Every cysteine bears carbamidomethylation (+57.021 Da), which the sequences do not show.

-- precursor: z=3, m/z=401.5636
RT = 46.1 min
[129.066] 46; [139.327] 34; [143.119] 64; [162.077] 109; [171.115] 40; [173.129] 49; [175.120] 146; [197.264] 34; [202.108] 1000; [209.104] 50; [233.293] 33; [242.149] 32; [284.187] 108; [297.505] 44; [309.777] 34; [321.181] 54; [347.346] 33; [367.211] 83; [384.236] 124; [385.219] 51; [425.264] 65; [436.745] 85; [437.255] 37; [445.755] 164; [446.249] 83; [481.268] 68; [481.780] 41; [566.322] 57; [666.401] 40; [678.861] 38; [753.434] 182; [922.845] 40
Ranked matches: {"AGLAHSLQHLR": "firm, 99%"}
Molecular formula: C52H87N19O14; Calculated monoisotopic mass: 1201.6680 Da; Error: +0.8 ppm; Explained intensity: 31%; Bond coverage: 8 of 10; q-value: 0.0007; Source protein: Neugrin (NGRN, Q9NPE2); Position in protein: 144-154; Taxon: Homo sapiens; Residues whose order the peaks leave open: L7-Q8, H9-L10
Assigned peaks:
- b2, 129.066
- y1, 175.120
- b3, 242.149
- y8+++, 321.181
- y3, 425.264
- y7-H2O++, 436.745
- y7++, 445.755
- y8++, 481.268
- y10++, 566.322
- y5, 666.401
- y6, 753.434

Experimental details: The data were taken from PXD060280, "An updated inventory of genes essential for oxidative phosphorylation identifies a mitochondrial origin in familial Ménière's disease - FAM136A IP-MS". The sample was sourced from Homo sapiens. Digestion of the proteins employed trypsin. These are HCD spectra acquired on Orbitrap Exploris 480.